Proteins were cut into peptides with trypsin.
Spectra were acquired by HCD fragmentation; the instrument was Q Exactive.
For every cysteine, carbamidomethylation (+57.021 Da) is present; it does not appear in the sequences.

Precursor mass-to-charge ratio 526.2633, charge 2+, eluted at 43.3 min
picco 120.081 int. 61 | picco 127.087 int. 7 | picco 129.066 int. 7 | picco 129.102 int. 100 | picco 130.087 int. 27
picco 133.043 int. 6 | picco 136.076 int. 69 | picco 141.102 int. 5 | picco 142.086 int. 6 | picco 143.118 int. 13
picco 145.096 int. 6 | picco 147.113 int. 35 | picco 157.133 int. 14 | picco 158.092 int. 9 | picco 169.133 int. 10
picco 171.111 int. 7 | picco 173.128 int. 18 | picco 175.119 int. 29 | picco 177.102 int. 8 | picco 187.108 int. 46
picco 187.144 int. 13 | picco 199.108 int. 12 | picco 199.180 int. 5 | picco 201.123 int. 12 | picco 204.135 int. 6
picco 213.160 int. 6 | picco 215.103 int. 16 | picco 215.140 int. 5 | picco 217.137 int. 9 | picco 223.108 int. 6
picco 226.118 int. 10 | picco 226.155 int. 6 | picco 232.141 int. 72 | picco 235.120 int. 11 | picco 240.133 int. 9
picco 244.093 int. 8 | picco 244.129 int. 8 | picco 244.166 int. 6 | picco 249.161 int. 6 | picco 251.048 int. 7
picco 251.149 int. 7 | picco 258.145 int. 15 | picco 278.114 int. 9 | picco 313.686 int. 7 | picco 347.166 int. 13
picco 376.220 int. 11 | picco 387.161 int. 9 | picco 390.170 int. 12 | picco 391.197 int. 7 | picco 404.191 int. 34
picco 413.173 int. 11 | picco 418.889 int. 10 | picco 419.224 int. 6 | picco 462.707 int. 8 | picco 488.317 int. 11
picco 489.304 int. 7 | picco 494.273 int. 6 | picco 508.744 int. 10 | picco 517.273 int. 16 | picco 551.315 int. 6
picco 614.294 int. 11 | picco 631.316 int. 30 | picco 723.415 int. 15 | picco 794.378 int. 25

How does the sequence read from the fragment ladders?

The precursor appears at m/z 526.2633 with charge 2+; its neutral mass is 1050.512 Da.

y ladder, read from the C-terminal end, beginning with water plus a proton (19.018):
y1 175.119: +156.101 = R
y2 232.141: +57.022 = G
y3 347.166: +115.025 = possibly D
y4 404.191: +57.025 = G
y5 517.273: +113.082 = L/I
y6 631.316: +114.043 = N
y7 794.378: +163.062 = Y
End of the y ladder to MH+: 257.14 = a gap that could be E + K, or R + T

These steps get as far as (257.14 Da)YNLG(115.025 Da)GR, leaving the gaps open. Any L could be I.

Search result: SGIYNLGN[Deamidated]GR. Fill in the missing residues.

257.14 Da is SGI, whose residues add up to 257.138.
115.025 Da is N[Deamidated], whose residues add up to 115.027.
Peptide mass: 1050.509 Da (calculated).

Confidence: 99%
Peak identities: [(136.076, "Y immonium"), (158.092, "y1-NH3"), (175.119, "y1"), (232.141, "y2"), (240.133, "b3-H2O"), (258.145, "b3"), (347.166, "y3"), (387.161, "y4-NH3"), (391.197, "int. IYN"), (404.191, "y4"), (517.273, "y5"), (614.294, "y6-NH3"), (631.316, "y6"), (794.378, "y7")]